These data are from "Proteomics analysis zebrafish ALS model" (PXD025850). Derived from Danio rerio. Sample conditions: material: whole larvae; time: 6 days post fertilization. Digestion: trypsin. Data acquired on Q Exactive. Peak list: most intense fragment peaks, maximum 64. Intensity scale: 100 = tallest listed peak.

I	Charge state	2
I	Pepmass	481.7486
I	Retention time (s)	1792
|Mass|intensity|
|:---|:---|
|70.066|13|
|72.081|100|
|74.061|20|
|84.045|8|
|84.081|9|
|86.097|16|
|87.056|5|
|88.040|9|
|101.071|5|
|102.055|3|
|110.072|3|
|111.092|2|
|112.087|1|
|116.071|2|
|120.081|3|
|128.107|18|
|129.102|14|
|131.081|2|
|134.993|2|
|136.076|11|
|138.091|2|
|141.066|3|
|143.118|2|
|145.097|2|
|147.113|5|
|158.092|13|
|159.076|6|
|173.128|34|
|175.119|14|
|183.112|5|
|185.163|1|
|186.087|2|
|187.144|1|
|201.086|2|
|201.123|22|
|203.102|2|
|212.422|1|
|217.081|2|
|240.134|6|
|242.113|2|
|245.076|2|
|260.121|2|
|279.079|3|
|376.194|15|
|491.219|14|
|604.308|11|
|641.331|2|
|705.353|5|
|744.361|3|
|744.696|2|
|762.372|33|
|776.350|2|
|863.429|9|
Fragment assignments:
* 175.119 = y1
* 376.194 = y3
* 491.219 = y4
* 604.308 = y5
* 705.353 = y6
* 762.372 = y7
* 863.429 = y8
* 201.123 = b2
* 158.092 = y1-NH3
* 744.361 = y7-H2O
* 183.112 = b2-H2O
* 240.134 = b3-H2O
* 173.128 = a2
* 131.081 = int TG-CO
* 141.066 = int TG-H2O
* 159.076 = int TG
* 242.113 = int TGT-H2O
* 260.121 = int TGT
* 72.081 = imm V
* 74.061 = imm T
* 86.097 = imm L/I
* 87.056 = imm N
* 88.040 = imm D
* 112.087 = imm R-NH3
Call: VTGTLDSNR - near certain
PTMs: none
Molecular formula: C38H67N13O16
Precursor error: -0.2 ppm
Bonds covered: 7 of 8
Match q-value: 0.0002
Protein's organism: Danio rerio
Precursor neutral mass: 961.483 Da